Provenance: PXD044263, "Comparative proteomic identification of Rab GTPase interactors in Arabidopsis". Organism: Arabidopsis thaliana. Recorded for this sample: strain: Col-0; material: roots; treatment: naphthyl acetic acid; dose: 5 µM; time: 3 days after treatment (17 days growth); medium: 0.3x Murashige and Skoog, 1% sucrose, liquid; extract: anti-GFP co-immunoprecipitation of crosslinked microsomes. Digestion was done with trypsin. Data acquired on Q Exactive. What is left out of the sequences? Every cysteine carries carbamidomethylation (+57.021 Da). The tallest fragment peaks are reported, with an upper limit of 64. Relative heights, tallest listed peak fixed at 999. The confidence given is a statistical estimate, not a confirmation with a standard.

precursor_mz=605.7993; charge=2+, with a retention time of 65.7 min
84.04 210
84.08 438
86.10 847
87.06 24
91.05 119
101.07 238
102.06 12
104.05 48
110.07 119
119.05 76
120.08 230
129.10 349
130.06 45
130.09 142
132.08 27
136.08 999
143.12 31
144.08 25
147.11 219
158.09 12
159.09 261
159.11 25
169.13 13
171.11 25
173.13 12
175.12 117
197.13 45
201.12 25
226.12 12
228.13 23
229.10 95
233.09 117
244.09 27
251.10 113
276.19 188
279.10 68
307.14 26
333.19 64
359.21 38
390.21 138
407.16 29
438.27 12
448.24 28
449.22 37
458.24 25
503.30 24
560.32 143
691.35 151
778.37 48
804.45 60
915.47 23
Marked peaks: 147.11: y1 +K, 333.19: y2 +W, 390.21: y3 +G, 503.30: y4 +L, 560.32: y5 +G, 691.35: y6 +M, 804.45: y7 +L, 279.10: b2 +YD, 407.16: b3 +Q, 129.10: y1-H2O, 130.09: y1-NH3, 915.47: y8-NH3, 458.24: y8-NH3++, 251.10: a2, 143.12: internal-GL-CO, 171.11: internal-GL, 228.13: internal-GLG, 84.04: Q-NH3 immonium, 84.08: K-NH3 immonium, 86.10: L/I immonium, 101.07: Q immonium, 104.05: M immonium, 136.08: Y immonium, 159.09: W immonium
Possible sequences:
#1 YDQLMGLGWK: 0.99
Mods: none
Elemental formula: C56H83N13O15S
Mass error: -1.0 ppm
Intensity explained: 75%
Bonds covered: 8 of 9
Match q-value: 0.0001
Measured neutral mass: 1209.584 Da
Residues whose order the peaks leave open: Y1-D2